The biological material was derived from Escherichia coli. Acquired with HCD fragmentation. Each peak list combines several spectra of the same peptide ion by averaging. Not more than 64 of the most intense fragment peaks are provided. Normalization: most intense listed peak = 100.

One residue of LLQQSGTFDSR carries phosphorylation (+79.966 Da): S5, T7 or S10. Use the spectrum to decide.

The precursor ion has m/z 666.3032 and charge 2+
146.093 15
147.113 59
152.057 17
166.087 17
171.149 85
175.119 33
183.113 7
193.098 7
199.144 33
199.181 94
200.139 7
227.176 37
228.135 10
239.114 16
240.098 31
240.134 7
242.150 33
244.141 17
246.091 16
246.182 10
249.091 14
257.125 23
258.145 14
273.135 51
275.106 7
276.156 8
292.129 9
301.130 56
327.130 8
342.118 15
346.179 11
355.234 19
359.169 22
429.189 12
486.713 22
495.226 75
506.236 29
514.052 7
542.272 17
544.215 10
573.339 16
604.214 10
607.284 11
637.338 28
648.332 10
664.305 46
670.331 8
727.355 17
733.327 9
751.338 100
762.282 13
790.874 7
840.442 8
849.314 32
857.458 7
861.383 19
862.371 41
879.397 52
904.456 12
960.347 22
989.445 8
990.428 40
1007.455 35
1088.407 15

Supporting ion data: y2 at 342.118 and y4 at 604.214. Fit: S10, not T7. Compatible with y2 at 342.118, y4 at 604.214 and y6 at 762.282: S10. Not compatible: S5. Site = S10; peptide = LLQQSGTFDS(ph)R.

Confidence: confident
Matched peaks: 175.119 (y1 +R) | 342.118 (y2 +S(ph)) | 604.214 (y4 +FD) | 762.282 (y6 +GT) | 849.314 (y7 +S) | 227.176 (b2 +LL) | 355.234 (b3 +Q) | 244.141 (y2-H3PO4) | 359.169 (y3-H3PO4) | 506.236 (y4-H3PO4) | 607.284 (y5-H3PO4) | 664.305 (y6-H3PO4) | 751.338 (y7-H3PO4) | 879.397 (y8-H3PO4) | 960.347 (y8-NH3) | 1007.455 (y9-H3PO4) | 1088.407 (y9-NH3) | 544.215 (y9-H2O++) | 857.458 (b8-H2O) | 199.181 (a2)